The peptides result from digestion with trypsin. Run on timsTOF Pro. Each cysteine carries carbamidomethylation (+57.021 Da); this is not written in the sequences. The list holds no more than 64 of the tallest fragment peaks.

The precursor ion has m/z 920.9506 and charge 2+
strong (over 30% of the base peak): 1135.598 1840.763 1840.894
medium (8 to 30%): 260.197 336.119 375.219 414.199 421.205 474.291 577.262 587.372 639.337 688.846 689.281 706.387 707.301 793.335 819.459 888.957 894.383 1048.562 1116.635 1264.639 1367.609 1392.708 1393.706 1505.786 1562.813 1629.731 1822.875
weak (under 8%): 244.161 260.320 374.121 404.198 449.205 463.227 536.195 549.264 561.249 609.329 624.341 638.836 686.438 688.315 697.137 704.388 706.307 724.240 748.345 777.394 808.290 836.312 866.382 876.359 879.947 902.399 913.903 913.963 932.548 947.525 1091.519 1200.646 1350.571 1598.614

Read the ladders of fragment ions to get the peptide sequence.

A precursor at m/z 920.9506 with charge 2+ means a neutral mass of 1839.887 Da.

y series | from C-terminus | start H2O + H+ (19.018):
y2 260.197: +241.179 = a gap, perhaps K + L/I
y3 375.219: +115.022 = D
y4 474.291: +99.072 = V
y5 587.372: +113.081 = L/I
y6 686.438: +99.066 = V
y8 947.525: +261.087 = a gap, perhaps C(+57.02) + T, or M(+15.99) + N
y9 1048.562: +101.037 = T
y10 1135.598: +87.036 = S
y11 1264.639: +129.041 = E
y12 1392.708: +128.069 = Q
y13 1505.786: +113.078 = L/I
y14 1562.813: +57.027 = G
Intact peptide (MH+) less the final y ion: 278.08 = a gap, perhaps D + Y, or M + M(+15.99)

b ions, from the N-terminus, starting at a proton (1.007):
b? 336.119: +335.112 = a gap, left open
b? 449.205: +113.086 = L/I
b? 577.262: +128.057 = Q
b? 706.307: +129.045 = E
b? 793.335: +87.028 = S
b? 894.383: +101.048 = T
b? 1367.609: +473.226 = a gap, left open

What the steps support is [gap 278.08]GLQEST[gap 261.087]VLVD[gap 241.179]; they leave the rest open. Read L as L or I.

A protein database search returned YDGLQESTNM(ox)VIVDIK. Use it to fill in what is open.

YD weighs 278.090, for the gap of 278.08.
NM(ox) weighs 261.078, for the gap of 261.087.
IK weighs 241.179, for the gap of 241.179.
Whole peptide: calculated 1839.892 Da, measured 1839.887.

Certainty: confident
Peaks accounted for: y2 260.197 | y3 375.219 | y4 474.291 | y5 587.372 | y6 686.438 | y8 947.525 | y9 1048.562 | y10 1135.598 | y11 1264.639 | y12 1392.708 | y13 1505.786 | y14 1562.813 | b3 336.119 | b4 449.205 | b5 577.262 | b6 706.307 | b7 793.335 | b8 894.383 | b12 1367.609 | y11-64 1200.646 | b6-17 689.281 | b8-18 876.359 | b12-17 1350.571 | a4 421.205 | a5 549.264 | p-64(2+) 888.957 | p 1840.894 | int. DGLQ 414.199 | y12 M+1 1393.706